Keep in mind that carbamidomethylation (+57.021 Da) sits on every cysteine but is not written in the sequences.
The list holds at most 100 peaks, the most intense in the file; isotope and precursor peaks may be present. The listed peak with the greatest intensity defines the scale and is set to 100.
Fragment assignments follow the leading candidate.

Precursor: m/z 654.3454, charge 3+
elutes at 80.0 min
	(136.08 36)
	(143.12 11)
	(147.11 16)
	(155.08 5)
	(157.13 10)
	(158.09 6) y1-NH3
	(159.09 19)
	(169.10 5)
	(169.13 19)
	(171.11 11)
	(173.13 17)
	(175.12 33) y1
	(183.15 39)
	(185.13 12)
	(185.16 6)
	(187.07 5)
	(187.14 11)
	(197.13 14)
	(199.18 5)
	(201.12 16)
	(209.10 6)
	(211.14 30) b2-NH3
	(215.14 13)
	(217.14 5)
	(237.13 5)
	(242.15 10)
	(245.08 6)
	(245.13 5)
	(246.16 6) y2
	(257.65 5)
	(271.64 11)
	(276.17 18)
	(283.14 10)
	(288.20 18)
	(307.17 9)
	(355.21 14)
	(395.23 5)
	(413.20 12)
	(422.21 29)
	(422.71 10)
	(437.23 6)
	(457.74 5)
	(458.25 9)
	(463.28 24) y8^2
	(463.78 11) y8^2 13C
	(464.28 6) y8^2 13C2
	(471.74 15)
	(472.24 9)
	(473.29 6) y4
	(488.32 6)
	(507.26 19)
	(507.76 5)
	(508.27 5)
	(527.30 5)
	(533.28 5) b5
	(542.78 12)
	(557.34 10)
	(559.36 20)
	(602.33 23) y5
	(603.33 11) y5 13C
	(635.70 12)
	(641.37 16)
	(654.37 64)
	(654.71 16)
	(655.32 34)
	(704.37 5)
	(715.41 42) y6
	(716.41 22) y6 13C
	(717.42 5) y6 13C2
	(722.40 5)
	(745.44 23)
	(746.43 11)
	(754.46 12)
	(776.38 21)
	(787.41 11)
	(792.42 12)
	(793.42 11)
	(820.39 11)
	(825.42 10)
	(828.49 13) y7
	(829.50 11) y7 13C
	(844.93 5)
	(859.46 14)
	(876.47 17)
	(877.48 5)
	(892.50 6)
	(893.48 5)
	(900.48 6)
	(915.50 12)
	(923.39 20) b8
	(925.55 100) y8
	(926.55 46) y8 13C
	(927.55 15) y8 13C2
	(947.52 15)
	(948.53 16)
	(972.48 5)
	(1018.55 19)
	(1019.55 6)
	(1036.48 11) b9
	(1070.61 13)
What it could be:
#1 KVSSMQDM[+15.9949]IPLLEQVAR (98%)
Mods: oxidation on M8; Precursor error: +1.1 ppm; Intensity explained: 31%; Protein: Chaperonin GroEL 1 (groEL1, Q1D3Y5); Position in protein: 226-242; Protein's organism: Myxococcus xanthus; Precursor neutral mass: 1960.014 Da; Order not fixed by the main ion series: K1-M5, Q6-M8, Q14-V15

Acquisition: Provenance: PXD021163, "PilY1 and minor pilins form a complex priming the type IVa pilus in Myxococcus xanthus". The origin of the sample is Myxococcus xanthus DK 1622. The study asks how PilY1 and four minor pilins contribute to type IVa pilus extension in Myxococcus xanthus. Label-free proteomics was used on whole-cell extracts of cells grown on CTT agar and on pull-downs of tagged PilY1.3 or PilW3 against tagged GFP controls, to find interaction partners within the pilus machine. Experimental condition: strain: DK1622 derivative. Peptides were produced with trypsin as the protease. The peptides were measured on Q Exactive.